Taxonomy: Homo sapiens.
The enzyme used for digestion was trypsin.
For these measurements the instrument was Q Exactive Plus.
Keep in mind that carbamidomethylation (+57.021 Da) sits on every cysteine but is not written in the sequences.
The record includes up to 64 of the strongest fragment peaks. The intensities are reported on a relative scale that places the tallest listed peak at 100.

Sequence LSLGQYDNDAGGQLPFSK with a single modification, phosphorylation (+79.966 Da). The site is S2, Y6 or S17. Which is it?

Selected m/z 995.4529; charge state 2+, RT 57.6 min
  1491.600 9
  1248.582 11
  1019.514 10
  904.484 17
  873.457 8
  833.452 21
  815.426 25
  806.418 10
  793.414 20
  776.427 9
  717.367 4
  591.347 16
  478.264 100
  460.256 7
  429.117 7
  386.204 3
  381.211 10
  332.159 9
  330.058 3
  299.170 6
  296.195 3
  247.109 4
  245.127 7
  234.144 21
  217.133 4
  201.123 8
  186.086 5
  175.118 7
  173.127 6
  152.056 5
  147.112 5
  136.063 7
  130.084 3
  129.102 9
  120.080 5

The site turns out to be Y6: LSLGQY(ph)DNDAGGQLPFSK. The ion evidence from b2 at 201.123 and y13 at 1491.600 matches a modified Y6 and not a modification on S2. The site that agrees with y2 at 234.144, y4 at 478.264 and y8 at 833.452 is Y6 and not S17.

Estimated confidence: 0.98
Peak labels:
478.264  y4
833.452  y8
234.144  y2
904.484  y9
591.347  y5
1248.582  y12
1019.514  y10
381.211  y3
129.102  y1-H2O
1491.600  y13
332.159  PFS internal
776.427  y7
201.123  b2
460.256  y4-H2O
429.117  GQY(ph) internal
245.127  PF internal
173.127  a2
299.170  LGQ internal
186.086  GQ internal
120.080  Imm-F
147.112  y1
217.133  PF-CO internal
386.204  SLGQ internal
296.195  b3-H2O
130.084  y1-NH3